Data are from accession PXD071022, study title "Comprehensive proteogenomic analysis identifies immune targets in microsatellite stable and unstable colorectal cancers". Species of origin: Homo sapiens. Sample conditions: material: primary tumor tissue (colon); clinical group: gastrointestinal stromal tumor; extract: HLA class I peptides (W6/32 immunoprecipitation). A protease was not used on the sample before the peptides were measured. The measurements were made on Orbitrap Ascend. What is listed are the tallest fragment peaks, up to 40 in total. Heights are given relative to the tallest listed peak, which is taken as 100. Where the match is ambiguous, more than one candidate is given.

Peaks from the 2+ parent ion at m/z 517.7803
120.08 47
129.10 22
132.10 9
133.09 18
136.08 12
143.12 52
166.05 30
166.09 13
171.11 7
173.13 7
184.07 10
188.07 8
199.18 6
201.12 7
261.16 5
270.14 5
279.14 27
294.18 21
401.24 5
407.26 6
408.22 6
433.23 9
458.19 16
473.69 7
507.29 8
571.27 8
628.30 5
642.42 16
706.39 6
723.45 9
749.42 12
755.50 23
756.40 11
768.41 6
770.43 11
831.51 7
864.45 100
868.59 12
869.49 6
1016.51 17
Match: AVDDNLLKF
Estimated confidence: 99%
Competing matches: nothing close
Formula: C47H75N11O15
Monoisotopic mass: 1033.5444 Da
Cleavages seen: 5 of 8
What each peak is: 166.09 y1 | 294.18 y2 | 407.26 y3 | 749.42 y6 | 864.45 y7 | 171.11 b2 | 628.30 b6 | 143.12 a2 | 458.19 int(DDNL) | 120.08 F immonium